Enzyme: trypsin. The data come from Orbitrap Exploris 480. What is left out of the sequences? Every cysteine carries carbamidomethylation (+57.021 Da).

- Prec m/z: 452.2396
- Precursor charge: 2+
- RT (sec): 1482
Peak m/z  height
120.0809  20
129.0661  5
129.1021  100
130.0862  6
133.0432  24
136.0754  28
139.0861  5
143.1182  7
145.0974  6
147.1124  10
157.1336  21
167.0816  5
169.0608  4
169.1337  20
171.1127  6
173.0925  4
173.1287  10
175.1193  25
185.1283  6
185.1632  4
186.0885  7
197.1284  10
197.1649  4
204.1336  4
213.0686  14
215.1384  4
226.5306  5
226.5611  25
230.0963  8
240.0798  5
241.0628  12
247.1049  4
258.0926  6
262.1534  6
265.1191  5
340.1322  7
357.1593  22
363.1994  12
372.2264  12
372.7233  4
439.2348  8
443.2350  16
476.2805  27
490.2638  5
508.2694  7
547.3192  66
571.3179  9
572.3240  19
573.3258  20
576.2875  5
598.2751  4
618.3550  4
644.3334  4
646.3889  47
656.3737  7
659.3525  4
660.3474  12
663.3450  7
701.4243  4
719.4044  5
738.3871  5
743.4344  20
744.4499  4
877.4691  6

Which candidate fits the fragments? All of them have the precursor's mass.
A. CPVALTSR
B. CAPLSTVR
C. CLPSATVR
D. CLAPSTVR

CPVALTSR, listed as A.

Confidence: 99%
Ions assigned: 133.0432 [a1]; 175.1193 [y1]; 230.0963 [a2]; 240.0798 [b2-H2O]; 258.0926 [b2]; 262.1534 [y2]; 357.1593 [b3]; 363.1994 [y3]; 372.2264 [y7^2+]; 443.2350 [precursor-H2O^2+]; 476.2805 [y4]; 547.3192 [y5]; 646.3889 [y6]; 743.4344 [y7]